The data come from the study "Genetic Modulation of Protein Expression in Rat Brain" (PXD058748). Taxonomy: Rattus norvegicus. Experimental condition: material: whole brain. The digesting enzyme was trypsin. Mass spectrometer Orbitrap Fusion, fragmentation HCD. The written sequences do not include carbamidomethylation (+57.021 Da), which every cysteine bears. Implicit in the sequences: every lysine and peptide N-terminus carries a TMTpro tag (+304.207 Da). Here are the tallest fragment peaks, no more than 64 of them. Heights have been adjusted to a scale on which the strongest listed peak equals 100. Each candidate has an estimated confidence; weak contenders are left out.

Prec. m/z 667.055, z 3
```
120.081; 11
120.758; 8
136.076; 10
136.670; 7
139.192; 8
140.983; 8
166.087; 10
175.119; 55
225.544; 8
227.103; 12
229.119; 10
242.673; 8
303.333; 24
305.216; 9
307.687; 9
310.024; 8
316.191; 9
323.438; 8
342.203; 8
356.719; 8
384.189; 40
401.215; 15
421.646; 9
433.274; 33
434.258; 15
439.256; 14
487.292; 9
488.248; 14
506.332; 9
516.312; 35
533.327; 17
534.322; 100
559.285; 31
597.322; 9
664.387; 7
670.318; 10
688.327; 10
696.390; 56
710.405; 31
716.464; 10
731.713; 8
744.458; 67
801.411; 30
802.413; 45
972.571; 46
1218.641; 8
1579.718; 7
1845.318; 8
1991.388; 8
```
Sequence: QTPLIDLLLEASPER
Assignment confidence: almost certain, 99%
Mods: only the fixed ones
Intensity explained: 58%
Backbone bonds with an ion: 10 of 14
Observed mass: 1998.143 Da
Stretches of unproven order: P3-L4, I5-D6, P13-E14
Annotated peaks:
* 175.119 = y1
* 401.215 = y3
* 488.248 = y4
* 559.285 = y5
* 688.327 = y6
* 801.411 = y7
* 433.274 = b1
* 534.322 = b2
* 744.458 = b4
* 972.571 = b6
* 384.189 = y3-NH3
* 670.318 = y6-H2O
* 516.312 = b2-H2O
* 716.464 = a4
* 227.103 = PE internal
* 229.119 = ID internal
* 342.203 = LID internal
* 439.256 = PLID internal
* 305.216 = intact tag